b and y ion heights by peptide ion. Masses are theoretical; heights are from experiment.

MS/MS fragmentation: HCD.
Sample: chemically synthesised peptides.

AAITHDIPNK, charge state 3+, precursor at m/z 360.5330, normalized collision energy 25
143.08 33 b2
147.11 15 y1
261.16 9 y2
358.21 52 y3
362.19 82 y6++
412.72 100 y7++
469.26 63 y8++
471.29 18 y4
504.78 55 y9++
586.32 23 y5
609.30 4 b6
722.38 2 b7
723.38 21 y6
824.43 19 y7

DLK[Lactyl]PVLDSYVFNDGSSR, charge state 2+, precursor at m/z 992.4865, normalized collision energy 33
175.12 12 y1
229.12 13 b2
262.15 3 y2
406.20 49 y4
429.23 62 b3
521.23 7 y5
625.36 5 b5
635.27 7 y6
778.37 4 y14++
782.34 26 y7
878.43 3 y15++
881.41 16 y8
905.43 2 b16++
1044.47 12 y9
1131.51 40 y10
1246.53 34 y11
1359.62 35 y12
1458.69 7 y13
1555.74 100 y14

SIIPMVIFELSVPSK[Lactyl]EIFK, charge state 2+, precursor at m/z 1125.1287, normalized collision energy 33
147.11 46 y1
201.12 42 b2
294.18 28 y2
314.21 23 b3
407.27 34 y3
411.26 100 b4
823.46 32 y6
1348.74 53 y11
1608.89 27 y13

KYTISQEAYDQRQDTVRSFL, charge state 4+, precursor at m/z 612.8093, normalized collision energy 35
132.10 10 y1
279.17 2 y2
292.17 7 b2
361.20 2 b6++
393.21 10 b3
425.72 3 b7++
506.30 23 b4
522.30 5 y4
561.31 5 y9++
593.33 9 b5
621.37 6 y5
625.34 100 y10++
682.85 50 y11++
721.39 15 b6
722.42 20 y6
764.38 81 y12++
799.90 64 y13++
837.45 3 y7
850.43 15 b7
864.42 35 y14++
921.47 5 b8
928.45 2 y15++
965.51 7 y8

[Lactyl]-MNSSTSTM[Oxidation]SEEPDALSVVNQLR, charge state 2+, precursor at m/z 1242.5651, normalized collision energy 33
175.12 95 y1
288.20 34 y2
530.30 56 y4
815.47 58 y7
999.59 42 y9
1211.67 100 y11

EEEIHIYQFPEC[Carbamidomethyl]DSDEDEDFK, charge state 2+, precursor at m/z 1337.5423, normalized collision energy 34
147.11 37 y1
259.09 17 b2
294.18 48 y2
388.14 26 b3
501.22 19 b4
538.25 21 y4
638.28 100 b5
653.28 23 y5
751.36 49 b6
782.32 21 y6
984.38 22 y8
1042.48 41 b8
1189.55 24 b9
1485.53 39 y12

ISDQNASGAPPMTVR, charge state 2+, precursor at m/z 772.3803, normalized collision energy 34
175.12 16 y1
201.12 10 b2
274.19 5 y2
316.15 5 b3
375.24 6 y3
603.33 9 y5
700.38 100 y6
771.42 13 y7
828.44 43 y8
915.47 76 y9
986.51 35 y10
1100.55 29 y11
1228.61 3 y12
1343.64 5 y13
1430.67 3 y14

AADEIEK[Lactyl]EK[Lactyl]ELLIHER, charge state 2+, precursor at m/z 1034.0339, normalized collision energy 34
143.08 21 b2
175.12 100 y1
258.11 60 b3
304.16 32 y2
387.15 64 b4
441.22 100 y3
500.24 19 b5
554.30 71 y4
667.39 54 y5
780.47 32 y6
909.52 43 y7
1109.63 59 y8
1238.67 70 y9
1438.79 43 y10
1567.83 25 y11

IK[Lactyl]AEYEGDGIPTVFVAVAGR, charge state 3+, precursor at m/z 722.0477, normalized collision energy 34
175.12 5 y1
232.14 2 y2
303.18 5 y3
314.21 9 b2
385.24 6 b3
402.25 6 y4
403.70 2 b6++
432.21 1 b7++
473.28 19 y5
489.72 1 b8++
508.80 11 y10++
514.29 7 b4
572.35 17 y6
677.35 7 b5
719.42 34 y7
806.39 4 b6
818.49 20 y8
863.41 3 b7
919.54 14 y9
978.44 2 b8
1016.59 100 y10
1035.46 11 b9
1148.55 3 b10
1186.69 1 y12

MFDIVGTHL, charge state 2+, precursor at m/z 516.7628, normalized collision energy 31
132.10 7 y1
269.16 74 y2
279.12 26 b2
370.21 18 y3
394.14 67 b3
427.23 57 y4
526.30 68 y5
639.38 36 y6
754.41 100 y7
901.48 50 y8

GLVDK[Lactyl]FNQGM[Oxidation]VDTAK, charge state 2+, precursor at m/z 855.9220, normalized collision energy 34
147.11 100 y1
171.11 66 b2
218.15 28 y2
270.18 33 b3
319.20 40 y3
434.22 47 y4
533.29 38 y5
663.82 25 y11++
737.35 62 y7
979.45 78 y9
1126.52 69 y10

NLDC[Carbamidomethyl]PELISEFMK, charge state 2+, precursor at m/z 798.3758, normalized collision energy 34
147.11 14 y1
228.13 72 b2
278.15 12 y2
343.16 35 b3
425.22 19 y3
503.19 4 b4
547.28 9 y9++
554.26 12 y4
627.30 4 y10++
641.30 65 y5
729.29 1 b6
754.38 33 y6
867.46 27 y7
996.51 14 y8
1093.56 100 y9
1253.59 28 y10
1368.62 41 y11

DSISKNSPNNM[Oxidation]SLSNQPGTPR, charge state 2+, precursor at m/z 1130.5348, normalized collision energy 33
175.12 6 y1
203.07 4 b2
272.17 40 y2
316.15 11 b3
373.22 6 y3
403.18 20 b4
430.24 7 y4
527.29 100 y5
531.28 6 b5
645.32 25 b6
655.35 15 y6
732.35 24 b7
764.86 4 y14++
769.40 14 y7
829.41 1 b8
856.43 26 y8
865.40 1 y16++
929.45 7 y17++
943.45 2 b9
969.51 12 y9
972.96 7 y18++
1029.51 2 y19++
1056.54 21 y10
1073.02 5 y20++
1203.58 4 y11
1317.62 2 y12
1528.72 3 y14